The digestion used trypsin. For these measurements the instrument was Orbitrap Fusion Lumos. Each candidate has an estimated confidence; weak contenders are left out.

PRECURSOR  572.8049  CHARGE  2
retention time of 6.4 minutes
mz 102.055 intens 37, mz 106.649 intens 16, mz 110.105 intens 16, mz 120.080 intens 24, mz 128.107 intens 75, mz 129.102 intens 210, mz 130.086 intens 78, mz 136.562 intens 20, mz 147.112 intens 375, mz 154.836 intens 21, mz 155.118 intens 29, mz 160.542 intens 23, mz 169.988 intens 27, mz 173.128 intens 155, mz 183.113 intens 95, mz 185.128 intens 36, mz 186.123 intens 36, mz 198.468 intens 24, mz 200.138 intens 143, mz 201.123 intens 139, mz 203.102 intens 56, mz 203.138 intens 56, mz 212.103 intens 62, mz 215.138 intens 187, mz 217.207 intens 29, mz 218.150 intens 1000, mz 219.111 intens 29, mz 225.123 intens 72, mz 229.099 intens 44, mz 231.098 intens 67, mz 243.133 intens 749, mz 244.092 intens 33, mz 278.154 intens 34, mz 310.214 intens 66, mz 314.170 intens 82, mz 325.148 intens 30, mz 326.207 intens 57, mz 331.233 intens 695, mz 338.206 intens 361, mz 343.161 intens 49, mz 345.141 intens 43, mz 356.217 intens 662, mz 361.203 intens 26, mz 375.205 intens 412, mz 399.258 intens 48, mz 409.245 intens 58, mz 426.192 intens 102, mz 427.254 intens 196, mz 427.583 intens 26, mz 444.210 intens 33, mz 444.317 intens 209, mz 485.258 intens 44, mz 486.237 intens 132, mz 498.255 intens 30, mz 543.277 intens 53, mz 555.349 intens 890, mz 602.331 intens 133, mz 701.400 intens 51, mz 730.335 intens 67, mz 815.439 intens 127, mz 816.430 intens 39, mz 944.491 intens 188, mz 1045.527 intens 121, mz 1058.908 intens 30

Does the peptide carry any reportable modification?
No, none to report.

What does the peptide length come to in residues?
It contains 10 residues.

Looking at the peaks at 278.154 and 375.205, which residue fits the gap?
gap=97.051; residue=proline (P); residue mass=97.053

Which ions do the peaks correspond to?
- y1, 147.112
- y2, 278.154
- y3, 375.205
- y5, 602.331
- y6, 701.400
- y7, 815.439
- y8, 944.491
- y9, 1045.527
- b2, 201.123
- b4, 444.210
- b5, 543.277
- y1-H2O, 129.102
- y1-NH3, 130.086
- y4-NH3, 486.237
- b2-H2O, 183.113
- b4-H2O, 426.192
- a2, 173.128
- internal ENV-H2O, 325.148
- internal ENV, 343.161
- internal TEN, 345.141
- imm E, 102.055

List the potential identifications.
VTENVVQPMK (prob. 99%)

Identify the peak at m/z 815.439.
The peak at m/z 815.439 is the ion y7, which here means the last 7 residues (NVVQPMK), charge 1+.

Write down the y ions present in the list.
y1, y2, y3, y5, y6, y7, y8 and y9.